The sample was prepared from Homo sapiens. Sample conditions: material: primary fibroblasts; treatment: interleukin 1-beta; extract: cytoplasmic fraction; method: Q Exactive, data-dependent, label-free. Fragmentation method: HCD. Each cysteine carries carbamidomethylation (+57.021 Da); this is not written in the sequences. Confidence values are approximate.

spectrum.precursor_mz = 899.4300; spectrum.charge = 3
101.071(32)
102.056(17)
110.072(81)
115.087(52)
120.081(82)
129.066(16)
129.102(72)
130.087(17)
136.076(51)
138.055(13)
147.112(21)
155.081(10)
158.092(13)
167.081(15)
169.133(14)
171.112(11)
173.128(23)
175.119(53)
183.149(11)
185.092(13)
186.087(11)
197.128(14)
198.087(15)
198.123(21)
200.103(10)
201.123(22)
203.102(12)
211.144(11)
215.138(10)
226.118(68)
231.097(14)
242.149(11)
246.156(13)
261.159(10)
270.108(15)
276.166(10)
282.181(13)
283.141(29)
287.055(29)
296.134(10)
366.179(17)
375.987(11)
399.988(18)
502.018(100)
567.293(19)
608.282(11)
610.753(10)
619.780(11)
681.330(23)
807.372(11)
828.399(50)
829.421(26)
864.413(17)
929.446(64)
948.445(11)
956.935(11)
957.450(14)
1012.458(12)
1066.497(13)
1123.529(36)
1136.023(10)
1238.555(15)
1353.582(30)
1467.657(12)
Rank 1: LSPQGTAQGELFLDDGHTFNYQTR at M+1
Est. probability: 0.85
Next best: none close
Mods: none; Backbone bonds with an ion: 13 of 23; Protein's organism: Homo sapiens; Order not shown by the fragments: L1-S2, P3-Q8, G9-L11, F12-L13, Y21-Q22
Fragment assignments: imm(Q) 101.071, imm(E) 102.056, imm(H) 110.072, imm(F) 120.081, imm(Y) 136.076, y1-NH3 158.092, internal SP-H2O 167.081, a2 173.128, y1 175.119, internal SP 185.092, internal QG 186.087, internal PQ-CO 198.123, internal AQ 200.103, b2 201.123, internal PQ 226.118, internal LF 261.159, y2 276.166, internal PQG 283.141, internal GHT 296.134, y4 567.293, y10^2 619.780, y5 681.330, y13^2 807.372, y6 828.399, y7 929.446, y16^2 956.935, y17-NH3^2 1012.458, y8 1066.497, y9 1123.529, y10 1238.555, y11 1353.582